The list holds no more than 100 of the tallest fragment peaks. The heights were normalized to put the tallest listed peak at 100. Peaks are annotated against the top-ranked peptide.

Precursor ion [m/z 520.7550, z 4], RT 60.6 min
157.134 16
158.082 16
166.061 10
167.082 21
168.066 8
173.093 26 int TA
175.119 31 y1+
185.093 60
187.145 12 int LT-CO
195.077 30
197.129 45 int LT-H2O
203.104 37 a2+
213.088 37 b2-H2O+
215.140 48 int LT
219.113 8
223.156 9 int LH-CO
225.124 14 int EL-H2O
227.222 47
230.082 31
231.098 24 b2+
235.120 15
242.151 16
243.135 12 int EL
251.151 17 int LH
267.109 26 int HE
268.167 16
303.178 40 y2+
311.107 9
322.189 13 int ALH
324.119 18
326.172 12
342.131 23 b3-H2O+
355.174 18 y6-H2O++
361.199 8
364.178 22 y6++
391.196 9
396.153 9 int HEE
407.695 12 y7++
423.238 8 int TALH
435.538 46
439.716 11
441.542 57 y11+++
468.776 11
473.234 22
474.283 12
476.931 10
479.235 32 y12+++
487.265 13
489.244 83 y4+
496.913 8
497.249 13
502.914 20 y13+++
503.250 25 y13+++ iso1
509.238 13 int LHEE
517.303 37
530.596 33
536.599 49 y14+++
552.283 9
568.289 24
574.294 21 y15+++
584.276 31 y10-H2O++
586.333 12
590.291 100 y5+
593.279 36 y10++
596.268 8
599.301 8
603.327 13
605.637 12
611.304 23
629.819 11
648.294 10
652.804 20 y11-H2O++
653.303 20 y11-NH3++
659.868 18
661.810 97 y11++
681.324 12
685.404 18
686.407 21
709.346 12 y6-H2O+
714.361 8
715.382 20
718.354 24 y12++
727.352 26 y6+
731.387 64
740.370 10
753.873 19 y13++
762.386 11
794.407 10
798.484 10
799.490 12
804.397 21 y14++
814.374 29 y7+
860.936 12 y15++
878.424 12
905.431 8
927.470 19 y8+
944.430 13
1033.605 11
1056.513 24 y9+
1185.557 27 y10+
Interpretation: ETELTALHEELSHTGEQR
P(correct): 99%
Mods: none
Mass error: +1.9 ppm
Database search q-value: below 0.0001
Protein match: Thyroid hormone receptor interactor 11 (trip11, A0A8M1P007)
Organism: Danio rerio
Further peaks fit a co-eluting peptide: LQADVPHIVVGTPGR, 3+, precursor 520.30. Ions: 242.151 (b2+) | 487.265 (y5+) | 586.333 (y6+) | 685.404 (y7+) | 798.484 (y8+)

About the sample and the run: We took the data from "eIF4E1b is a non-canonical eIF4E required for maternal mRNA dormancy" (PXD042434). Sample source (organism): Danio rerio. For digestion, trypsin was used. Ions fragmented via HCD.